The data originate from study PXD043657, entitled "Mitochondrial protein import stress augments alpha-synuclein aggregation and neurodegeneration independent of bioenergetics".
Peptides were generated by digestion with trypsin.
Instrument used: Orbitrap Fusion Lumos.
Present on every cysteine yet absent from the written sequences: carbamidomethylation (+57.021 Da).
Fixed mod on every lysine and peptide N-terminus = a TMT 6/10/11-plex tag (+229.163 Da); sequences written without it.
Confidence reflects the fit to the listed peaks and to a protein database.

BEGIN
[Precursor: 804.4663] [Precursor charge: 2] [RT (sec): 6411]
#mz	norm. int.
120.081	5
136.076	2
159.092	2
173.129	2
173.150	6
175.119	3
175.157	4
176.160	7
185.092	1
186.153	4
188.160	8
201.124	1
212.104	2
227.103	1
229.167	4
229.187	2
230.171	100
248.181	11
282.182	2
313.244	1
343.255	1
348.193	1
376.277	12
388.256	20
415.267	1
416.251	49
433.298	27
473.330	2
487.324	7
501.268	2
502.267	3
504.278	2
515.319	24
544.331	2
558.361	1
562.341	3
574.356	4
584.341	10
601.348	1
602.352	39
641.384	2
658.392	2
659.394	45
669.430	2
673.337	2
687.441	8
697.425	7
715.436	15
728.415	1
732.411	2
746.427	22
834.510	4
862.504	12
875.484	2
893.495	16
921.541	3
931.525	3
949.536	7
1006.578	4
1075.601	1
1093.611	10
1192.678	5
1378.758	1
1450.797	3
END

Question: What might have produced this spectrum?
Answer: WVSIFSPEGK (99%)

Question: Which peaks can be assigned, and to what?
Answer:
m/z 376.277: y1
m/z 433.298: y2
m/z 562.341: y3
m/z 659.394: y4
m/z 746.427: y5
m/z 893.495: y6
m/z 1006.578: y7
m/z 1093.611: y8
m/z 1192.678: y9
m/z 416.251: b1
m/z 515.319: b2
m/z 602.352: b3
m/z 715.436: b4
m/z 862.504: b5
m/z 949.536: b6
m/z 544.331: y3-H2O
m/z 641.384: y4-H2O
m/z 728.415: y5-H2O
m/z 875.484: y6-H2O
m/z 1075.601: y8-H2O
m/z 584.341: b3-H2O
m/z 697.425: b4-H2O
m/z 931.525: b6-H2O
m/z 388.256: a1
m/z 487.324: a2
m/z 574.356: a3
m/z 687.441: a4
m/z 834.510: a5
m/z 921.541: a6
m/z 173.129: int(SI-CO)
m/z 185.092: int(SP)
m/z 201.124: int(SI)
m/z 227.103: int(PE)
m/z 348.193: int(SIF)
m/z 120.081: imm(F)
m/z 159.092: imm(W)
m/z 230.171: tag ion

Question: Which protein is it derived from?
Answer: Tripartite motif-containing protein 3 (Trim3, Q9R1R2), residues 556 to 565.